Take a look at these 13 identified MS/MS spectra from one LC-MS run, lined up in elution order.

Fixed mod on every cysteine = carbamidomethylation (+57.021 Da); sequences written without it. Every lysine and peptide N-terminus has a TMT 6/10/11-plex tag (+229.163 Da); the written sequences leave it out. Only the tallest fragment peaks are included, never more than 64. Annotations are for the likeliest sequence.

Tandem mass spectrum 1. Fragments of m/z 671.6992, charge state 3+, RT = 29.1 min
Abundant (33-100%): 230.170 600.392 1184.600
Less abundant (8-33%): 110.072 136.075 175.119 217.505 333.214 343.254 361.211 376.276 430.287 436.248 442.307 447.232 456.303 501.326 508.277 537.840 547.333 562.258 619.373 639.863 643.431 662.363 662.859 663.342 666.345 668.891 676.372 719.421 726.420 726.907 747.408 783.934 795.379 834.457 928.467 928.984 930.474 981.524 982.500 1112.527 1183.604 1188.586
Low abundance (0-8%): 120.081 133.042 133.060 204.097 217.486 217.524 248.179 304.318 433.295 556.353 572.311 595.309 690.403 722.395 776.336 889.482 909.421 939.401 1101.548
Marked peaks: whole tag 230.170, y(4) 447.232, b(10) 2+ 783.934, y(5) 562.258, b(6) 2+ 537.840, b(7) 2+ 619.373, b(9) 2+ 726.420, y(1) 175.119, imm Y 136.075
Proposed peptide: KGPGLYYVDDNGTR (0.90)
Mods: only the fixed ones; Protein's organism: Rattus norvegicus; Residues whose order the peaks leave open: K1-Y6, V8-D9, N11-T13
Likely also present: MFSAENGK (2+, m/z 671.37): y(1) 376.276, y(2) 433.295, b(2) 508.277, b(3) 595.309, b(4) 666.345, y(6) 834.457, y(7) 981.524

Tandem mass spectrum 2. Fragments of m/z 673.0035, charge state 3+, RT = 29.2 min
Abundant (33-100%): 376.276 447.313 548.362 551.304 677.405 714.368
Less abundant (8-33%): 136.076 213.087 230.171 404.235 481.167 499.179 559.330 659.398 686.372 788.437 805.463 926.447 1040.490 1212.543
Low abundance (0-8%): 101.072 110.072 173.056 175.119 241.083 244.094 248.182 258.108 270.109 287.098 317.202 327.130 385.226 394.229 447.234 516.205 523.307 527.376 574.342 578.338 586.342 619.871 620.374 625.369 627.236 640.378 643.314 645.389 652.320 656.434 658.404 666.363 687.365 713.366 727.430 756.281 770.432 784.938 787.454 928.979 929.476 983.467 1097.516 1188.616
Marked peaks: b(4) 714.368, y(3) 548.362, y(1) 376.276, y(2) 447.313, b(3) 551.304, y(4) 677.405, whole tag 230.171, b(6) 926.447, int PDGGGD 499.179, a(4) 686.372, imm Y 136.076, int PD 213.087, b(10) 1212.543, y(5)-NH3 788.437, y(4)-H2O 659.398, b(8) 1040.490, b(2) 404.235, y(5) 805.463, a(3) 523.307, imm Q 101.072, int PDG 270.109, b(9) 1097.516, b(7) 983.467, y(5)-H2O 2+ 394.229, int DQ 244.094, int DGGG 287.098, int QE 258.108, int PDGG 327.130, y(11) 2+ 652.320, int DG 173.056, y(5)-H2O 787.454, y(11)-H2O 2+ 643.314, b(1) 317.202
Proposed peptide: SSFYPDGGGDQETAK (0.99)
Mods: only the fixed ones; Residues whose order the peaks leave open: P5-D6

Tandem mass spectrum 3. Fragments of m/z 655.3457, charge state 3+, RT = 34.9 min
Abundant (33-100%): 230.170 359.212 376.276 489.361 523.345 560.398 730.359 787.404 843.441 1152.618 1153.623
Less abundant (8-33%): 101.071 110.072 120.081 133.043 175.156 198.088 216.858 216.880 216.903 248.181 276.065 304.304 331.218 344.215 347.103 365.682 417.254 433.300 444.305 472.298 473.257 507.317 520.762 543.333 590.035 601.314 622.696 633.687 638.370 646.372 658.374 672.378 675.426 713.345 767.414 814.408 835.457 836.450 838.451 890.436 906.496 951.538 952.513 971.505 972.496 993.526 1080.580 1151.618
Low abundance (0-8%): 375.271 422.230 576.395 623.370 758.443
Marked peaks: whole tag 230.170, y(1) 376.276, b(4) 730.359, y(2) 489.361, b(5) 843.441, y(3) 560.398, y(4) 675.426, y(5) 835.457, b(6) 971.505, imm C(cam) 133.043, y(7) 993.526, int ACD 347.103, b(3) 601.314, b(1) 344.215, imm Q 101.071, y(6) 906.496, b(2) 473.257
Proposed peptide: NEQELQSACDALK (0.99)
Mods: only the fixed ones; Protein's organism: Rattus norvegicus; Residues whose order the peaks leave open: none

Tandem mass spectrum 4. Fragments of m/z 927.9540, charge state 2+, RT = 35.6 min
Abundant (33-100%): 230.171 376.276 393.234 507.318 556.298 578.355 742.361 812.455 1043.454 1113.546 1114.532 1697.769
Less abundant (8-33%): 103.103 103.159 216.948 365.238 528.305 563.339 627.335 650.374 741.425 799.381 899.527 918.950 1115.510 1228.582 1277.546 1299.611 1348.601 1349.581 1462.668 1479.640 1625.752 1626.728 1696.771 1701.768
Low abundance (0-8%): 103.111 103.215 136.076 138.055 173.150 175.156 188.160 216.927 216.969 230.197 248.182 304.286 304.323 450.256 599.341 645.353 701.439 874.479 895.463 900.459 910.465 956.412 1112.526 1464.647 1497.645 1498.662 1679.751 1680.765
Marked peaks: b(4) 742.361, whole tag 230.171, y(8) 1113.546, y(5) 812.455, b(1) 393.234, y(1) 376.276, b(7) 1043.454, b(2) 556.298, y(3) 578.355, y(2) 507.318, y(11) 1462.668, y(10) 1299.611, a(1) 365.238, precursor-H2O 2+ 918.950, b(3) 627.335, y(9) 1228.582, y(4) 741.425, b(9) 1277.546, b(10) 1348.601, b(11) 1479.640, b(5) 799.381, a(2) 528.305, imm Y 136.076, a(3) 599.341
Proposed peptide: YYADGEDAYAMK (0.99)
Mods: only the fixed ones; Residues whose order the peaks leave open: E6-D7

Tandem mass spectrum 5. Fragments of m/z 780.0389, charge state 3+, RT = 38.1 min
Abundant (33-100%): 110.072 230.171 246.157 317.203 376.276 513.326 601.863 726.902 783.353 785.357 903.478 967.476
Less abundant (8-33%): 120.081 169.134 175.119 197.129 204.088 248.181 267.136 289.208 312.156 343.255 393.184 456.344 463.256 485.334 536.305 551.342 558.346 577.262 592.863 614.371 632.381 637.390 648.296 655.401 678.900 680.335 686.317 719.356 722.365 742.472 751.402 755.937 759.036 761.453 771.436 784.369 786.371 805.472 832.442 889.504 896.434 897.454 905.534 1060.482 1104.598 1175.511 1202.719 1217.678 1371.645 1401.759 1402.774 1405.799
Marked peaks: whole tag 230.171, y(2) 246.157, b(7) 967.476, b(5) 783.353, y(7) 785.357, imm H 110.072, b(7)-CH4SO 903.478, y(6) 648.296, int PVD 312.156, y(12) 2+ 686.317, y(1) 175.119, b(5)-CH4SO 719.356, b(6) 896.434, y(12) 1371.645, y(10) 1175.511, b(6)-CH4SO 832.442, imm F 120.081, y(9) 1060.482, y(5) 577.262, y(7) 2+ 393.184
Proposed peptide: M[Oxidation]YGADLAPVDFQHASEDAR (0.99)
Mods: oxidation on M1; Residues whose order the peaks leave open: M1-D5, P8-V9, F11-Q12, S15-D17

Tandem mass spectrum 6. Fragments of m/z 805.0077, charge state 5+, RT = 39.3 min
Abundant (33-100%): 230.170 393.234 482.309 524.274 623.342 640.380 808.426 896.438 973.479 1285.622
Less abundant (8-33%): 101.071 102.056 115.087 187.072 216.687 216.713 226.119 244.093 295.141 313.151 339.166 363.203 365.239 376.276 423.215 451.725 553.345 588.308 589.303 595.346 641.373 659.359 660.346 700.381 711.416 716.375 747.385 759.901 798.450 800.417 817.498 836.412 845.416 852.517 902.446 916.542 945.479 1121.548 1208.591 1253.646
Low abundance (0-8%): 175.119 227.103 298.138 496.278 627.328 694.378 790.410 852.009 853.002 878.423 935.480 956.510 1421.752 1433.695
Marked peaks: b(9) 973.479, y(6)-NH3 623.342, int PPTVE 524.274, y(17) 2+ 808.426, y(4) 482.309, y(6) 640.380, b(12) 1285.622, whole tag 230.170, y(16) 2+ 759.901, int QP 226.119, b(8) 902.446, y(8) 798.450, b(5) 659.359, int PPPA 363.203, int PSQ 313.151, y(5) 553.345, y(7) 711.416, int PSQ-H2O 295.141, b(6) 716.375, b(7) 845.416, y(13) 1253.646, imm Q 101.071, a(9) 945.479, int GE 187.072, int GEG 244.093, imm E 102.056, y(10) 956.510, y(15) 1421.752, int APE 298.138, y(13) 2+ 627.328, y(7)-NH3 694.378, int PE 227.103, y(1) 175.119
Proposed peptide: AETGAGEGAPSQPPTVEVASDPQPPPAPEASASASAPPLR (0.90)
Mods: only the fixed ones; Protein's organism: Rattus norvegicus; Residues whose order the peaks leave open: A1-A5, P10-Q12, P13-Q23, P26-A27, P28-A30, S31-A32, P37-L39

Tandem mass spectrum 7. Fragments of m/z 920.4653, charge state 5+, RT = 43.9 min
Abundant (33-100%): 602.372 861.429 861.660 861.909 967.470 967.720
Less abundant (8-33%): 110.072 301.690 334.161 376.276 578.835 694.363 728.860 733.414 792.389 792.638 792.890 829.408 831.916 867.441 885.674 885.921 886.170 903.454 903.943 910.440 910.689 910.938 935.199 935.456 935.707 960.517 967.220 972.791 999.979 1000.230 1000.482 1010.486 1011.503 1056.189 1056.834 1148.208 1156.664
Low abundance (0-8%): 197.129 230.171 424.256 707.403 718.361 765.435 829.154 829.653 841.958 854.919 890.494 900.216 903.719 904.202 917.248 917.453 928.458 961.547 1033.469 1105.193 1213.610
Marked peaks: y(3) 602.372, y(4) 733.414, b(20) 3+ 972.791, b(24) 3+ 1148.208, y(8) 1156.664, b(21) 3+ 1010.486, y(1) 376.276, y(3) 2+ 301.690, imm H 110.072, y(8) 2+ 578.835, b(12) 2+ 867.441, b(22) 3+ 1056.189, b(11) 2+ 831.916, b(26) 3+ 1213.610, b(5) 718.361, b(23) 3+ 1105.193, y(12) 2+ 841.958, int PVVQ 424.256, whole tag 230.171
Proposed peptide: ANTSDLEKDDDAYKTEDSDDIHFEPVVQMPEK (0.90)
Mods: only the fixed ones; Protein's organism: Rattus norvegicus; Residues whose order the peaks leave open: A1-D5, L6-D11, Y13-D20, P25-V26, V27-Q28, P30-E31

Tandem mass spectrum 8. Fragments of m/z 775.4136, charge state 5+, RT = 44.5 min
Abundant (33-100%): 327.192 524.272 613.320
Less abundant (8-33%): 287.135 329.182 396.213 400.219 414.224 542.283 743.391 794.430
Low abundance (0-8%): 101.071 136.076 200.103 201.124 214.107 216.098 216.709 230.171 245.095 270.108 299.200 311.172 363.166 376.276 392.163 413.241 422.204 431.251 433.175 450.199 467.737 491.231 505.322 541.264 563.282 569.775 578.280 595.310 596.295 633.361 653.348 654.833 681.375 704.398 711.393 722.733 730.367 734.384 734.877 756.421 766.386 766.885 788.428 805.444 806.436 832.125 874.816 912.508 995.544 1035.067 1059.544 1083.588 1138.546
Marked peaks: y(21) 3+ 794.430, y(18) 3+ 722.733, y(22) 3+ 832.125, b(5) 704.398, y(24) 3+ 874.816, y(19) 3+ 756.421, y(25) 3+ 912.508, b(9) 1138.546, y(18) 2+ 1083.588, b(6) 805.444, b(4) 633.361, whole tag 230.171, imm Q 101.071, y(17) 2+ 1035.067
Proposed peptide: FGQAATM[Oxidation]EGIGAIGGTPPAFNRPAPGAEFAPNKR (0.90)
Mods: oxidation on M7; Residues whose order the peaks leave open: F1-A4, M7-G9, G11-A12, P18-R34

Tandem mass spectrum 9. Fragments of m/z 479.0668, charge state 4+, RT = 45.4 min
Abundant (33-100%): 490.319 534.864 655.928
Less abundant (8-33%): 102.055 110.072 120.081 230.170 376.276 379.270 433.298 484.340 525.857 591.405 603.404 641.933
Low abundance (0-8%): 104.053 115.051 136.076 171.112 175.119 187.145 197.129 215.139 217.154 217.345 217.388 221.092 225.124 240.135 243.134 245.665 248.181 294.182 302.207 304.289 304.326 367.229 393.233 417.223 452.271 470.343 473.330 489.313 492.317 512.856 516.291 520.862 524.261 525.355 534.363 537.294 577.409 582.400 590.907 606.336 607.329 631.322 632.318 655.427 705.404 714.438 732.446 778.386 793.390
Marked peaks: y(3) 490.319, b(8) 2+ 655.928, b(6) 2+ 534.864, b(7) 2+ 591.405, y(2) 433.298, b(6)-H2O 2+ 525.857, y(1) 376.276, b(3) 2+ 379.270, y(4) 603.404, b(5) 2+ 484.340, whole tag 230.170, imm E 102.055, int IT 215.139, y(2) 2+ 217.154, int LE 243.134, y(5) 732.446, b(7)-H2O 2+ 582.400, int LG 171.112, int IT-H2O 197.129, y(5)-H2O 714.438, y(3) 2+ 245.665, int IT-CO 187.145, int LE-H2O 225.124, int GG 115.051, y(4) 2+ 302.207
Proposed peptide: GIKPITLELGGK (0.99)
Mods: only the fixed ones; Protein's organism: Rattus norvegicus; Residues whose order the peaks leave open: G1-K3, P4-I5

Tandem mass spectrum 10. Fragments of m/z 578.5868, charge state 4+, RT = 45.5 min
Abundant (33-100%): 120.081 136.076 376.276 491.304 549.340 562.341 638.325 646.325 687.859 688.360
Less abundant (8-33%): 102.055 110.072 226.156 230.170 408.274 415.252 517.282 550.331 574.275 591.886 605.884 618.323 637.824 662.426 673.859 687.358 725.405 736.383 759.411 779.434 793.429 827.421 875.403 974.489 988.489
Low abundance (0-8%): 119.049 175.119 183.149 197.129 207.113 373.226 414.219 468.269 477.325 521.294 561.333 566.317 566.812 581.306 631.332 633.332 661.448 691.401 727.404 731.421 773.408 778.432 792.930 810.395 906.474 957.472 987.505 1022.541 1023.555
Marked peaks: imm Y 136.076, b(6) 2+ 549.340, b(7) 2+ 605.884, whole tag 230.170, imm H 110.072, imm E 102.055, y(7) 875.403, b(8) 2+ 662.426, y(8) 988.489, b(3) 2+ 408.274, y(5) 631.332, y(4) 468.269, y(1) 175.119
Proposed peptide: DLKPANILLDEYGHVR (0.99)
Mods: only the fixed ones; Residues whose order the peaks leave open: D1-K3, P4-N6, D10-E11, G13-V15
Likely also present: GQYISPFHDVPIYADK (4+, m/z 577.82): y(1) 376.276, b(2) 415.252, y(2) 491.304, y(3) 562.341, b(4) 691.401, y(4) 725.405, b(5) 778.432

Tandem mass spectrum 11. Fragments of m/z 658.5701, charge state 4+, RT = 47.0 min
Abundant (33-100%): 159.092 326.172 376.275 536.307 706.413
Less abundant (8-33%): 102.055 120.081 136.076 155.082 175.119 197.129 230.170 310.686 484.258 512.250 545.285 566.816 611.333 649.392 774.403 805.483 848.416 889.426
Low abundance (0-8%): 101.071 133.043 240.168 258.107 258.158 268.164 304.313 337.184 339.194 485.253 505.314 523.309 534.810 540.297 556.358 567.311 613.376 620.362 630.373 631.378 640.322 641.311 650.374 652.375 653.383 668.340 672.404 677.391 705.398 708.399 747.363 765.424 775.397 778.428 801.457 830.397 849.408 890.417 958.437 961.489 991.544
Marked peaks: y(1) 376.275, b(3) 611.333, whole tag 230.170, imm F 120.081, imm Y 136.076, b(5) 889.426, y(3) 2+ 310.686, imm E 102.055, b(4) 774.403, y(9) 2+ 566.816, y(3) 620.362, imm C(cam) 133.043, y(4) 677.391, b(2) 540.297, int PGI 268.164, y(4) 2+ 339.194, y(2) 523.309, y(5) 778.428
Proposed peptide: YFAYDCESSFPGISTGPM[Oxidation]K (0.99)
Mods: oxidation on M18; Residues whose order the peaks leave open: Y1-F2, C6-F10, P11-S14

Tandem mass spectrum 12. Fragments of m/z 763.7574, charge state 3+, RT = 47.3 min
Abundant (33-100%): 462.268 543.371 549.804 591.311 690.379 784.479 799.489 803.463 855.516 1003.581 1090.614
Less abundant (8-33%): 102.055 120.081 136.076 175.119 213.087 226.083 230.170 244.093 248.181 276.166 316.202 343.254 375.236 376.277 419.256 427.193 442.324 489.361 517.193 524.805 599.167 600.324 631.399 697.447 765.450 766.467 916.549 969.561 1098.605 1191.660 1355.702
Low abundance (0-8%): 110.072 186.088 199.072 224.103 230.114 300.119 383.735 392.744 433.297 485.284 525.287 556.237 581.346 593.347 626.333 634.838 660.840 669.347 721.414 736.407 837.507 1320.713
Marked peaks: b(3) 543.371, y(7) 803.463, y(6) 690.379, y(5) 591.311, b(7) 855.516, y(10) 1090.614, y(4) 462.268, b(6) 784.479, y(9) 1003.581, y(11) 1191.660, y(1) 175.119, b(2) 442.324, y(8) 916.549, whole tag 230.170, int NE 244.093, b(5) 697.447, b(8) 969.561, b(1) 343.254, b(9) 1098.605, b(6)-H2O 766.467, imm E 102.055, b(12)-H2O 1355.702, int PGSAN 427.193, y(2) 276.166, int NE-H2O 226.083, y(3) 375.236, int PGSANE 556.237, int AN 186.088, b(7)-H2O 837.507, y(12) 1320.713
Proposed peptide: LVTPGSANETSSILVESVTR (0.99)
Mods: only the fixed ones; Protein's organism: Rattus norvegicus; Residues whose order the peaks leave open: P4-G5

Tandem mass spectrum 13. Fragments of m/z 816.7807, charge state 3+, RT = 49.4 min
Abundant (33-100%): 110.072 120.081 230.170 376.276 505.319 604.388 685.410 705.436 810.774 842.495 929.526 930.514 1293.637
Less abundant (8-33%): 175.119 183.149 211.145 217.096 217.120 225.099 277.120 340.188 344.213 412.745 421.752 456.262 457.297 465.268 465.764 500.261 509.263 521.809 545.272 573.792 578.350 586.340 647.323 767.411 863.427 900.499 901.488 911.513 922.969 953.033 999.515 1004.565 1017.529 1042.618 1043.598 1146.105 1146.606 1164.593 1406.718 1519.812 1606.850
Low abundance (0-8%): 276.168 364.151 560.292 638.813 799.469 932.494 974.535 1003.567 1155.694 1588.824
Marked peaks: y(4) 705.436, y(6) 929.526, y(3) 604.388, y(1) 376.276, y(5) 842.495, imm H 110.072, imm F 120.081, y(2) 505.319, b(4) 685.410, b(9) 1293.637, precursor-H2O 3+ 810.774, whole tag 230.170, b(7) 1017.529, y(5) 2+ 421.752, y(7) 1042.618, y(5)-H2O 2+ 412.745, b(3) 586.340, y(6) 2+ 465.268, b(10) 1406.718, y(6)-H2O 2+ 456.262, int SH 225.099, b(11) 1519.812, b(14) 2+ 922.969, b(12) 1606.850, b(7)-H2O 999.515, b(1) 344.213, b(8) 1164.593, int FE 277.120, y(6)-H2O 911.513, b(2) 457.297, y(7) 2+ 521.809, y(8) 2+ 578.350, y(8) 1155.694, int SFE 364.151, b(12)-H2O 1588.824
Proposed peptide: NIEVMNSFELLSHTVEK (0.99)
Mods: only the fixed ones; Residues whose order the peaks leave open: M5-S7

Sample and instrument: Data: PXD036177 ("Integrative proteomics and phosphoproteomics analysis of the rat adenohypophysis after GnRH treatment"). The biological material was derived from Rattus norvegicus. Sample details: material: adenohypophysis; multiplexed conditions: negative control and GnRH (gonadorelin) treated. The proteins were cleaved with trypsin. Instrument = Q Exactive HF; fragmentation = HCD.